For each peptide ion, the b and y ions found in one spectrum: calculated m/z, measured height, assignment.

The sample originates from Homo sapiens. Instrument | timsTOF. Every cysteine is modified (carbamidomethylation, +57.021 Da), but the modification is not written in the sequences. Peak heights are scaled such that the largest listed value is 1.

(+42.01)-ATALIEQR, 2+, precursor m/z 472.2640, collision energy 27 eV
> 286.14 (0.45) b3
> 432.22 (0.83) y3
> 545.30 (0.71) y4
> 641.35 (0.56) b6
> 658.39 (0.52) y5
> 729.43 (1.00) y6

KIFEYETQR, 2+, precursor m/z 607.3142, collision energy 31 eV
> 242.19 (0.06) b2
> 303.18 (0.05) y2
> 389.25 (0.01) b3
> 404.23 (0.09) y3
> 518.30 (0.08) b4
> 533.27 (0.26) y4
> 681.36 (0.07) b5
> 696.33 (0.50) y5
> 810.40 (0.09) b6
> 825.37 (0.36) y6
> 911.45 (0.02) b7
> 972.44 (1.00) y7
> 1039.51 (0.02) b8
> 1085.53 (0.20) y8

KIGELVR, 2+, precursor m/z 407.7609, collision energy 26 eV
> 274.19 (0.06) y2
> 387.27 (0.13) y3
> 516.31 (0.04) y4
> 541.33 (0.04) b5
> 573.34 (1.00) y5
> 640.40 (0.05) b6
> 686.42 (0.48) y6

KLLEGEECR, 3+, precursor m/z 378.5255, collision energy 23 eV
> 271.17 (0.36) b5^2
> 335.15 (0.74) y2
> 355.27 (0.37) b3
> 464.19 (1.00) y3
> 484.31 (0.71) b4
> 541.33 (0.56) b5
> 593.23 (0.51) y4
> 650.26 (0.56) y5
> 670.38 (0.49) b6
> 779.30 (0.16) y6

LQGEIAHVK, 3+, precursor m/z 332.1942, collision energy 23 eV
> 227.64 (0.77) y4^2
> 383.24 (0.52) y3
> 428.21 (0.54) b4
> 454.28 (1.00) y4
> 567.36 (0.93) y5
> 696.40 (0.23) y6
> 753.43 (0.34) y7

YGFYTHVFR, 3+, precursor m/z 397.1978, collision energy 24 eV
> 279.66 (0.71) y4^2
> 322.19 (0.46) y2
> 330.18 (0.70) y5^2
> 368.16 (0.23) b3
> 411.72 (0.52) y6^2
> 421.26 (0.29) y3
> 485.25 (0.47) y7^2
> 513.76 (0.52) y8^2
> 558.31 (0.64) y4
> 659.36 (0.24) y5
> 822.43 (1.00) y6

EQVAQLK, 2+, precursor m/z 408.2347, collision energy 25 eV
> 258.11 (0.07) b2
> 260.20 (0.15) y2
> 357.18 (0.06) b3
> 388.26 (0.27) y3
> 428.21 (0.10) b4
> 459.29 (1.00) y4
> 558.36 (0.82) y5
> 686.42 (0.12) y6

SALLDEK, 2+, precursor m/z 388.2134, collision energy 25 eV
> 276.16 (0.53) y2
> 391.18 (1.00) y3
> 504.27 (0.97) y4
> 617.35 (0.71) y5
> 688.39 (0.48) y6

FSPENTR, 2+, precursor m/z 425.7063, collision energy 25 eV
> 235.11 (0.23) b2
> 390.21 (0.21) y3
> 519.25 (0.37) y4
> 616.30 (1.00) y5
> 703.34 (0.30) y6

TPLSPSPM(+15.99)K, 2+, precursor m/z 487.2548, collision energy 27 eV
> 312.19 (0.65) b3
> 391.20 (0.66) y3
> 399.22 (0.40) b4
> 478.23 (0.67) y4
> 575.29 (1.00) y5
> 583.31 (0.26) b6
> 662.32 (0.69) y6
> 775.40 (0.61) y7
> 872.45 (0.23) y8

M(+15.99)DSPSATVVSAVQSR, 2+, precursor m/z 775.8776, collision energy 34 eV
> 263.07 (0.65) b2
> 350.10 (0.79) b3
> 489.28 (0.75) y4
> 534.19 (0.85) b5
> 605.22 (1.00) b6
> 647.35 (0.64) y6
> 845.48 (0.81) y8
> 904.41 (0.69) b9
> 946.53 (0.45) y9
> 991.44 (0.63) b10
> 1017.57 (0.60) y10
> 1201.65 (0.68) y12

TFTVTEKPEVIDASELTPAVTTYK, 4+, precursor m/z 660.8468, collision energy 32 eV
> 306.17 (0.38) y5^2
> 310.18 (0.14) y2
> 390.22 (0.69) y7^2
> 411.22 (0.65) y3
> 440.74 (0.38) y8^2
> 512.27 (0.51) y4
> 611.34 (0.51) y5
> 623.34 (0.31) b11^2
> 679.33 (0.33) b6
> 680.85 (0.35) b12^2
> 682.38 (0.52) y6
> 698.35 (0.46) y13^2
> 716.37 (0.29) b13^2
> 759.89 (0.24) b14^2
> 779.43 (1.00) y7
> 804.43 (0.29) y15^2
> 807.42 (0.52) b7
> 824.41 (0.41) b15^2
> 880.48 (0.33) y8
> 931.48 (0.38) b17^2
> 993.56 (0.34) y9
> 1033.52 (0.36) b9
> 1096.57 (0.15) y20^2
> 1122.60 (0.11) y10
> 1132.59 (0.11) b10
> 1209.64 (0.26) y11
> 1245.67 (0.11) b11
> 1360.70 (0.12) b12
> 1395.70 (0.15) y13

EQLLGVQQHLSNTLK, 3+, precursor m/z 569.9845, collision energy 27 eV
> 371.19 (0.93) b3
> 534.79 (1.00) y9^2
> 584.33 (0.57) y10^2
> 612.84 (0.69) y11^2
> 669.38 (0.89) y12^2
> 675.40 (0.57) y6
> 725.92 (0.66) y13^2
> 1167.65 (0.26) y10